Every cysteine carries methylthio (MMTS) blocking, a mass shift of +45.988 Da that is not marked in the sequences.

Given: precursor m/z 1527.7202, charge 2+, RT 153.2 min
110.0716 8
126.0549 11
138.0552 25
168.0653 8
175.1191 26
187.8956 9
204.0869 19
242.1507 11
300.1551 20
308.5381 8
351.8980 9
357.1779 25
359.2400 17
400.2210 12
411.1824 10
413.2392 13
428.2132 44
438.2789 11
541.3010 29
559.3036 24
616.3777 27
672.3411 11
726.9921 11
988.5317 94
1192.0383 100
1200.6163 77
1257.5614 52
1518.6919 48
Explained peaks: y1 (175.12) | y3 (359.24) | y6 (616.38) | y8 (988.53) | y10 (1200.62) | y20^2 (1192.04) | y21^2 (1257.56) | b2 (242.15) | b3 (357.18) | b4 (428.21) | b5 (541.30) | b6 (672.34) | b4-NH3 (411.18) | a4 (400.22) | p-H2O^2 (1518.69) | internal-DAL (300.16) | immonium H (110.07)
Peptide: LQDALMPVVDHEQCTQPDWWGSLAIR
Match confidence: probable
Other contenders: none
Modifications: only the fixed ones
Formula: C134H204N36O40S3
Calculated mass: 3053.4198 Da
Intensity explained: 81%
Bond coverage: 10 of 25
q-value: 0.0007
Protein match: Chymotrypsin like elastase 3B (CELA3B, A0A8V0YWP8)
Order taken from the database: L1-Q2, P7-Q16, P17-D18, G21-L23, A24-I25

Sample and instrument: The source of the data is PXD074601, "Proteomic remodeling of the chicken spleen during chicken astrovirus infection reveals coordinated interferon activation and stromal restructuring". Source organism: Gallus gallus. Sample details: strain: specific-pathogen-free White Leghorn; material: spleen; time: 4 days post-infection. Proteolysis: trypsin. What were the spectra measured on? Q Exactive.